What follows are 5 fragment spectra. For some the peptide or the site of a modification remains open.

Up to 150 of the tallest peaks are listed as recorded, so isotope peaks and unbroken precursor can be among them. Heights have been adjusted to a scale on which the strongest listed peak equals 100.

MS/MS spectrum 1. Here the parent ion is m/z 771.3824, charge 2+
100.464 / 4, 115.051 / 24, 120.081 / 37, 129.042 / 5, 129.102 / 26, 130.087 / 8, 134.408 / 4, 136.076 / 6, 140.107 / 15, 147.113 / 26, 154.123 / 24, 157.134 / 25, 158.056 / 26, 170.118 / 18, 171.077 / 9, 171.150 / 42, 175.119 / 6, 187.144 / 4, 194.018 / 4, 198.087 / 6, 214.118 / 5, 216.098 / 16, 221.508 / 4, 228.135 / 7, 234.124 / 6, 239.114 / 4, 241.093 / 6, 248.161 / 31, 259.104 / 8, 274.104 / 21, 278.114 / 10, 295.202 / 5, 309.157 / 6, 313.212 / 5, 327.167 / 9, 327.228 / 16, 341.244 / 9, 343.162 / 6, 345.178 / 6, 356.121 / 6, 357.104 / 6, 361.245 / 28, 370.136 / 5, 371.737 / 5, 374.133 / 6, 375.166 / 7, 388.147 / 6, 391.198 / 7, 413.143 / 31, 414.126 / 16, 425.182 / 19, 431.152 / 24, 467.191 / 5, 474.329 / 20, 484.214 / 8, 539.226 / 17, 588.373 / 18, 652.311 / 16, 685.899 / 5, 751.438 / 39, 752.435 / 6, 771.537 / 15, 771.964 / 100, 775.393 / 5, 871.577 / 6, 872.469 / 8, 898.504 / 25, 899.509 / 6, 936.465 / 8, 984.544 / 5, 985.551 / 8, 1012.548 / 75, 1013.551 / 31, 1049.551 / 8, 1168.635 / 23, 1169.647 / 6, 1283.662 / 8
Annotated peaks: 120.081 [immonium F], 129.102 [y1-H2O], 130.087 [y1-NH3], 136.076 [immonium Y], 147.113 [y1], 158.056 [b1], 214.118 [int(VN)], 228.135 [int(NI)], 241.093 [b2-H2O], 248.161 [y2], 259.104 [b2], 274.104 [int(TDG)], 278.114 [int(YN)], 356.121 [b3-H2O], 357.104 [b3-NH3], 361.245 [y3], 374.133 [b3], 391.198 [int(YNI)], 413.143 [b4-H2O], 414.126 [b4-NH3], 425.182 [int(NFY)], 431.152 [b4], 474.329 [y4], 539.226 [int(NFYN)], 588.373 [y5], 751.438 [y6], 752.435 [y6 iso1], 898.504 [y7], 899.509 [y7 iso1], 1012.548 [y8], 1013.551 [y8 iso1], 1168.635 [y10], 1169.647 [y10 iso1], 1283.662 [y11]
Proposed peptide: [+43.0058]-NTDGVNFYNILTK [very likely, 85%] / none of these [long shot, 15%]
Precursor error: -1.2 ppm
Residues the ladder does not order: none

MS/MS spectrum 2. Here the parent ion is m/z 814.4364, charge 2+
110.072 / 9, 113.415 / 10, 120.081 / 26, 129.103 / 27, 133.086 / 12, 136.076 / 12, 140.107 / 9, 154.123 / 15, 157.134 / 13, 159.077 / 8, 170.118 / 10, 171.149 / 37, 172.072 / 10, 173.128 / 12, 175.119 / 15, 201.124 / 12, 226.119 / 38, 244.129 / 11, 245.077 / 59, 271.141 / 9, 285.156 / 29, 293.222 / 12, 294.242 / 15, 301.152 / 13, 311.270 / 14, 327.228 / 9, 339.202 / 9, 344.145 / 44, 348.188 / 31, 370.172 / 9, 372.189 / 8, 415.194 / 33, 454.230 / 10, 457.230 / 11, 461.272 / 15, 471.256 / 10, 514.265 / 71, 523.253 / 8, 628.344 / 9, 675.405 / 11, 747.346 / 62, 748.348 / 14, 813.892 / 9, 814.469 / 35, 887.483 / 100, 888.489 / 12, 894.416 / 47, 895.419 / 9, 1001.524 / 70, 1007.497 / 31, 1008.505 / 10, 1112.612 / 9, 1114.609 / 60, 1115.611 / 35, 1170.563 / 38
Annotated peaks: 129.103 [y1-H2O], 226.119 [b2-H2O], 244.129 [b2], 271.141 [int(GNV)], 285.156 [int(LGN)], 301.152 [b3], 348.188 [y4], 415.194 [b4], 461.272 [y5], 514.265 [b5], 675.405 [y7], 887.483 [y9], 888.489 [y9 iso1], 1001.524 [y10], 1114.609 [y11], 1115.611 [y11 iso1]
Proposed peptide: [+43.0058]-SLGNVINPDTIISGGK [very likely, 90%]
Precursor error: +0.3 ppm
Residues the ladder does not order: S1-L2, P8-D9, T10-I11, S13-K16

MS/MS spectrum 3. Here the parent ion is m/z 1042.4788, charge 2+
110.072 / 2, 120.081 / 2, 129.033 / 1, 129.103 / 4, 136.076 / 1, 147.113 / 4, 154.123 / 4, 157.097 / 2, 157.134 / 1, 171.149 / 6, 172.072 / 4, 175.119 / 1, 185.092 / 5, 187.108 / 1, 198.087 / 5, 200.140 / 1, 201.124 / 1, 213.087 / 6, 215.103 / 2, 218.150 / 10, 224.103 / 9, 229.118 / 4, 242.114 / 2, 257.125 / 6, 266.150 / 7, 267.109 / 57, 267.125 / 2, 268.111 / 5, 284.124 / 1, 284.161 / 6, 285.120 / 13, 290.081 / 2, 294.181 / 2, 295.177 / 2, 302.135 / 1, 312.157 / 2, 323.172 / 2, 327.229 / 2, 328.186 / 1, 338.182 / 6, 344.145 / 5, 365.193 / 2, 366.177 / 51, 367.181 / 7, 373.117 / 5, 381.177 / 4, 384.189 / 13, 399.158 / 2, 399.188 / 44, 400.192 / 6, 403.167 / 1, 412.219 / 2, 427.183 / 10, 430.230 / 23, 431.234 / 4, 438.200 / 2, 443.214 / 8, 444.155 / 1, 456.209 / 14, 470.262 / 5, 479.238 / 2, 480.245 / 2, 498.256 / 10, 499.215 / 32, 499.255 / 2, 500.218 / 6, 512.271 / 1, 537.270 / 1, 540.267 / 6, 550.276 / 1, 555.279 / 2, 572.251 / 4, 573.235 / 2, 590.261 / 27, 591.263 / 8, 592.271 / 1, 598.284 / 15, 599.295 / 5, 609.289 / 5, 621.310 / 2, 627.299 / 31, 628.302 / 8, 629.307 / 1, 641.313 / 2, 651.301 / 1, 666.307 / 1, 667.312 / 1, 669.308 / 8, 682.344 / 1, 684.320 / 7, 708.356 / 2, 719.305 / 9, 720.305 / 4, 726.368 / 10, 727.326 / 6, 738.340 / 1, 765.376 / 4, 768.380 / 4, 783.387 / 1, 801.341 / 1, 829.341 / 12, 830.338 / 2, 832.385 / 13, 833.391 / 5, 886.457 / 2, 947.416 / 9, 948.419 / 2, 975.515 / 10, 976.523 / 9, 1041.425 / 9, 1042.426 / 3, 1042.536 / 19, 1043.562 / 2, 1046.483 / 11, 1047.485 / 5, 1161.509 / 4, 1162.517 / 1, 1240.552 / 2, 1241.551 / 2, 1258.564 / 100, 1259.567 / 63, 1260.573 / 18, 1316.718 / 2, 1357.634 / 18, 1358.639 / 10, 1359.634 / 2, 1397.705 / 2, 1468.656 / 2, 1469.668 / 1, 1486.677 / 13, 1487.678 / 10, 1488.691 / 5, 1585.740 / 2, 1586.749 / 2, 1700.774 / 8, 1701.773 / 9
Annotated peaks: 129.103 [y1-H2O], 147.113 [y1], 157.097 [int(PS-CO)], 185.092 [int(PS)], 187.108 [int(SV)], 198.087 [b2], 200.140 [y2-H2O], 201.124 [y2-NH3], 213.087 [int(PD)], 215.103 [int(VD)], 218.150 [y2], 229.118 [int(VE)], 257.125 [a3], 266.150 [int(PSV-H2O)], 267.109 [b3-H2O], 268.111 [b3-H2O iso1], 284.124 [int(PDA)], 284.161 [int(PSV)], 285.120 [b3], 290.081 [int(EC[+57.0215])], 302.135 [int(SVD)], 312.157 [int(VPD)], 328.186 [int(VEV)], 344.145 [int(DVE)], 366.177 [b4-H2O], 367.181 [b4-H2O iso1], 373.117 [int(C[+57.0215]PD)], 384.189 [b4], 399.188 [int(PSVD)], 400.192 [int(PSVD) iso1], 403.167 [int(LEC[+57.0215])], 412.219 [y4-H2O], 427.183 [int(PDVD)], 430.230 [y4], 431.234 [y4 iso1], 443.214 [int(VDVE)], 444.155 [int(C[+57.0215]PDA)], 498.256 [int(PSVDV)], 499.215 [b5], 499.255 [int(PSVDV) iso1], 500.218 [int(LEC[+57.0215]P)], 540.267 [int(PDVDL)], 572.251 [y5-H2O], 573.235 [y5-NH3], 590.261 [y5], 591.263 [y5 iso1], 592.271 [y5 iso2], 598.284 [b6], 627.299 [int(PSVDVE)], 628.302 [int(PSVDVE) iso1], 629.307 [int(PSVDVE) iso2], 669.308 [int(PDVDLE)], 719.305 [y6], 720.305 [y6 iso1], 727.326 [b7], 832.385 [y7], 833.391 [y7 iso1], 947.416 [y8], 948.419 [y8 iso1], 1046.483 [y9], 1047.485 [y9 iso1], 1161.509 [y10], 1162.517 [y10 iso1], 1240.552 [y11-H2O], 1241.551 [y11-H2O iso1], 1258.564 [y11], 1259.567 [y11 iso1], 1260.573 [y11 iso2], 1357.634 [y12], 1358.639 [y12 iso1], 1359.634 [y12 iso2], 1468.656 [y13-H2O], 1469.668 [y13-H2O iso1], 1486.677 [y13], 1487.678 [y13 iso1], 1488.691 [y13 iso2], 1585.740 [y14], 1586.749 [y14 iso1], 1700.774 [y15], 1701.773 [y15 iso1]
Proposed peptide: [+43.0058]-GPSVDVEVPDVDLEC[+57.0215]PDAK [very likely, 90%]
Precursor error: +0.7 ppm
Residues the ladder does not order: G1-P2, P16-D17

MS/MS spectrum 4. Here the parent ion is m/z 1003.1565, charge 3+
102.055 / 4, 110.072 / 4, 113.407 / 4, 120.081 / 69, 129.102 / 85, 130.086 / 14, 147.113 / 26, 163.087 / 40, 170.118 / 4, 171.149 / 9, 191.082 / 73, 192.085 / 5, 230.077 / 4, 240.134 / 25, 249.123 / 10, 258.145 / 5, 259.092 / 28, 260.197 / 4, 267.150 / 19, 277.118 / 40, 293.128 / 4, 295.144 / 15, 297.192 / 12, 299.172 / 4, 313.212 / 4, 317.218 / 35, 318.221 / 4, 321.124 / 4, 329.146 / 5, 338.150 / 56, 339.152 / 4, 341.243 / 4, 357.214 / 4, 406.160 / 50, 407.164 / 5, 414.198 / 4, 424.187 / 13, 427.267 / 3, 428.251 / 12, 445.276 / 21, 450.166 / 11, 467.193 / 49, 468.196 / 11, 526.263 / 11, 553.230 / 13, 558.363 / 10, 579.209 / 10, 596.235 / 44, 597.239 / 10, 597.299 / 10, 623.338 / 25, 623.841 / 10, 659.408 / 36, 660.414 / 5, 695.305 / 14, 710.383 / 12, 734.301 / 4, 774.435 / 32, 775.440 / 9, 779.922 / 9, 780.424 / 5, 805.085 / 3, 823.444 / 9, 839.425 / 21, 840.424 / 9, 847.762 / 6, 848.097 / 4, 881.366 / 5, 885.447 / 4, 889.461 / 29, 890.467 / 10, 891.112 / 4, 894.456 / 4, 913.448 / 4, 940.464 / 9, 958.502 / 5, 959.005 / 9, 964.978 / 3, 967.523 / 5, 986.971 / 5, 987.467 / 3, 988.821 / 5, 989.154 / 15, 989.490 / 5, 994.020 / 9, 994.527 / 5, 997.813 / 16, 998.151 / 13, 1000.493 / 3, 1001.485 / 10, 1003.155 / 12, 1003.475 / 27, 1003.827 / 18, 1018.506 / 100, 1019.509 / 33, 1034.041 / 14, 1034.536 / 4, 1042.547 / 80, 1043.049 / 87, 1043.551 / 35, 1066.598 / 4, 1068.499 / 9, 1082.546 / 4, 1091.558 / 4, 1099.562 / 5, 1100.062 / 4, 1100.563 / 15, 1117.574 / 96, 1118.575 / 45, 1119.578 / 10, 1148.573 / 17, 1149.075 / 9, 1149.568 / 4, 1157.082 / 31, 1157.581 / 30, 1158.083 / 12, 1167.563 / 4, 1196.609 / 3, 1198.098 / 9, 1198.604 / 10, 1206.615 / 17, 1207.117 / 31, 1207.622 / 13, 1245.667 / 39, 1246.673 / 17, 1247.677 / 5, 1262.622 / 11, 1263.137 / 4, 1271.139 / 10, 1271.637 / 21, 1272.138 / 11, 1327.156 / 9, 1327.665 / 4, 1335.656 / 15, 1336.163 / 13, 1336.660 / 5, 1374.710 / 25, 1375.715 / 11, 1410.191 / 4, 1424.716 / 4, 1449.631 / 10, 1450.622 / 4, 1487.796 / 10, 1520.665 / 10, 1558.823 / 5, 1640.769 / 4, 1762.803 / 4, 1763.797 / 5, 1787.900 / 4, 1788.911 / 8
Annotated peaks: 102.055 [immonium E], 120.081 [immonium F], 129.102 [y1-H2O], 130.086 [y1-NH3], 147.113 [y1], 163.087 [a1], 191.082 [b1], 192.085 [b1 iso1], 230.077 [int(ND)], 240.134 [int(EK-H2O)], 249.123 [int(FE-CO)], 258.145 [int(EK)], 259.092 [int(EE)], 260.197 [y2], 277.118 [int(FE)], 297.192 [int(PAK)], 299.172 [int(LQG)], 317.218 [y3], 318.221 [y3 iso1], 329.146 [int(VND)], 338.150 [b2], 339.152 [b2 iso1], 357.214 [int(EKV)], 406.160 [int(FEE)], 407.164 [int(FEE) iso1], 414.198 [int(NDAL)], 427.267 [y4-H2O], 428.251 [y4-NH3], 445.276 [y4], 467.193 [b3], 468.196 [b3 iso1], 526.263 [int(PAKND)], 558.363 [y5], 596.235 [b4], 597.239 [b4 iso1], 597.299 [int(PAKNDA)], 623.338 [y11^2], 623.841 [y11^2 iso1], 659.408 [y6], 660.414 [y6 iso1], 695.305 [b5], 774.435 [y7], 775.440 [y7 iso1], 779.922 [y14^2], 780.424 [y14^2 iso1], 847.762 [y23^3], 848.097 [y23^3 iso1], 885.447 [y16-H2O^2], 889.461 [y8], 890.467 [y8 iso1], 894.456 [y16^2], 958.502 [y17^2], 959.005 [y17^2 iso1], 986.971 [b17-NH3^2], 987.467 [b17-NH3^2 iso1], 994.020 [y18^2], 994.527 [y18^2 iso1], 1000.493 [y9-H2O], 1001.485 [y9-NH3], 1003.155 [prec^3], 1018.506 [y9], 1019.509 [y9 iso1], 1034.041 [y19-NH3^2], 1034.536 [y19-NH3^2 iso1], 1042.547 [y19^2], 1043.049 [y19^2 iso1], 1043.551 [y19^2 iso2], 1099.562 [y10-H2O], 1117.574 [y10], 1118.575 [y10 iso1], 1119.578 [y10 iso2], 1148.573 [y21-NH3^2], 1149.075 [y21-NH3^2 iso1], 1149.568 [y21-NH3^2 iso2], 1157.082 [y21^2], 1157.581 [y21^2 iso1], 1158.083 [y21^2 iso2], 1198.098 [y22-NH3^2], 1198.604 [y22-NH3^2 iso1], 1206.615 [y22^2], 1207.117 [y22^2 iso1], 1207.622 [y22^2 iso2], 1245.667 [y11], 1246.673 [y11 iso1], 1247.677 [y11 iso2], 1262.622 [y23-NH3^2], 1271.139 [y23^2], 1271.637 [y23^2 iso1], 1272.138 [y23^2 iso2], 1327.156 [y24-NH3^2], 1327.665 [y24-NH3^2 iso1], 1335.656 [y24^2], 1336.163 [y24^2 iso1], 1336.660 [y24^2 iso2], 1374.710 [y12], 1375.715 [y12 iso1], 1449.631 [b12], 1487.796 [y13], 1520.665 [b13], 1558.823 [y14], 1762.803 [b15], 1763.797 [b15 iso1], 1787.900 [y16]
Proposed peptide: [+43.0058]-FFEEVNDPAKNDALEKVEDDTLQGLK [very likely, 90%]
Precursor error: +0.6 ppm
Residues the ladder does not order: N6-D7, N11-D12

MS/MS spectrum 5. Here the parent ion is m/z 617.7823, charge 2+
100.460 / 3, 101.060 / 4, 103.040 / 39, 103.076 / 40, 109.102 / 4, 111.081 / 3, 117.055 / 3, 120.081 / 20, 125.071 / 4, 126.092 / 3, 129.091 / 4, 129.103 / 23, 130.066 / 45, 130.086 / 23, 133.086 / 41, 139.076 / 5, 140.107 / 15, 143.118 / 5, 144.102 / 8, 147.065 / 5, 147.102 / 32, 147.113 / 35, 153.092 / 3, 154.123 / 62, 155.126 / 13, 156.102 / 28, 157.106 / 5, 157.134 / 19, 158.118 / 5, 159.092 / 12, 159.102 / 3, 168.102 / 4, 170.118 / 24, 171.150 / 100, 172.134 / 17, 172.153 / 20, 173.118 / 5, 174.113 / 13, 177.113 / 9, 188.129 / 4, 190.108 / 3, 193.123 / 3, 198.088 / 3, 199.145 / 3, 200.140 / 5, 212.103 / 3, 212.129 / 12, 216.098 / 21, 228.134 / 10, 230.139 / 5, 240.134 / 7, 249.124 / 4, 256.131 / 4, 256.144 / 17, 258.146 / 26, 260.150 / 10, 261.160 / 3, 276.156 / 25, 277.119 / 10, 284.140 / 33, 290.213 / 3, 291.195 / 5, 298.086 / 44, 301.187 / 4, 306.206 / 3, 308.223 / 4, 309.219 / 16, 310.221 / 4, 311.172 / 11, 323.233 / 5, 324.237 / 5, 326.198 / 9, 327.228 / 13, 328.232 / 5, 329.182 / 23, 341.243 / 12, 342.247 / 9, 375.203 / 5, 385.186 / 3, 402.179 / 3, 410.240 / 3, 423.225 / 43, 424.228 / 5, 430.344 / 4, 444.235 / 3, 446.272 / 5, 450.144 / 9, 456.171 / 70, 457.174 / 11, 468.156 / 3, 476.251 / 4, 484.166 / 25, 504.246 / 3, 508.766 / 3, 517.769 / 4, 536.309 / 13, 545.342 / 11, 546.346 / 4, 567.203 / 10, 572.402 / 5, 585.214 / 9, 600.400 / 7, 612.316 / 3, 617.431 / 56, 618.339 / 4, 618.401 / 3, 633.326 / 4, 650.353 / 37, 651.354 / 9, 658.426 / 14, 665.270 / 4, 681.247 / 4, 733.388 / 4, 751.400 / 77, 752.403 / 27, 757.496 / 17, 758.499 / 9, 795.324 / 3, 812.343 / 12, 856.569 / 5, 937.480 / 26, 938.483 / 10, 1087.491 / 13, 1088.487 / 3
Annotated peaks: 120.081 [immonium F], 129.103 [y1-H2O], 130.086 [y1-NH3], 147.113 [y1], 159.092 [immonium W], 258.146 [y2-H2O], 276.156 [y2], 298.086 [b3], 311.172 [int(TNL-H2O)], 329.182 [int(TNL)], 375.203 [int(NLF)], 385.186 [int(PWT)], 402.179 [int(WTN)], 423.225 [y3], 424.228 [y3 iso1], 456.171 [a4], 457.174 [a4 iso1], 476.251 [int(TNLF)], 484.166 [b4], 504.246 [int(NLFE)], 508.766 [y8-H2O^2], 517.769 [y8^2], 536.309 [y4], 567.203 [b5-H2O], 585.214 [b5], 612.316 [int(PWTNL)], 633.326 [y5-NH3], 650.353 [y5], 651.354 [y5 iso1], 681.247 [b6-H2O], 733.388 [y6-H2O], 751.400 [y6], 752.403 [y6 iso1], 812.343 [b7], 937.480 [y7], 938.483 [y7 iso1]
Proposed peptide: C[+39.9949]GPWTNLFEK [likely, 75%] / none of these [long shot, 25%]

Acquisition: Source organism: Mus musculus. Biotinylated probe pulldowns from NIH3T3 cell lysates; on-bead reduction, alkylation and trypsin digestion; C18 stage-tip desalting; TMT6/TMT10 labelling or label-free; Orbitrap Eclipse with real-time search and Q Exactive HF. Conditions of this sample: strain: NIH3T3; material: cell lysate; extract: biotinylated 20(S)-hydroxycholesterol probe pulldown. Digestion enzyme: trypsin. Fragmented by HCD.